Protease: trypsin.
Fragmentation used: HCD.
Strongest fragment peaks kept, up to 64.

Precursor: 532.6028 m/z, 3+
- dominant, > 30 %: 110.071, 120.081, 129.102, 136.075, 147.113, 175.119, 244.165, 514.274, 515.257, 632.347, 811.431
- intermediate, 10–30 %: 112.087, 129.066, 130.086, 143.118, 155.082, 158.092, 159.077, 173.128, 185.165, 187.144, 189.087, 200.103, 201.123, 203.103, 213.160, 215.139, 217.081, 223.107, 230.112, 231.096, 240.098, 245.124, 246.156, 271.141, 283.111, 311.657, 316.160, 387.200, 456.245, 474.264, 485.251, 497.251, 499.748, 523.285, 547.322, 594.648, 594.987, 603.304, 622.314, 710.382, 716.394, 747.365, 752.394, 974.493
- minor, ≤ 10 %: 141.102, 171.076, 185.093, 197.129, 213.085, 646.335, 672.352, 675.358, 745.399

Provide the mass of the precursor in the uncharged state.
Taking the proton mass 1.00728 off the m/z and then multiplying by 3 gives 1594.787 Da.

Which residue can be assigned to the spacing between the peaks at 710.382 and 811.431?
The separation is 101.049, consistent with threonine (T) at residue mass 101.048.

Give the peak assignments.
m/z 110.071: immonium H
m/z 112.087: immonium R-NH3
m/z 120.081: immonium F
m/z 136.075: immonium Y
m/z 158.092: y1-NH3
m/z 175.119: y1
m/z 311.657: b5++
m/z 485.251: b4
m/z 547.322: y5
m/z 622.314: b5
m/z 710.382: y6
m/z 811.431: y7
m/z 974.493: y8

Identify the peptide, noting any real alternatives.
HSLFHYTYGITTR (firm)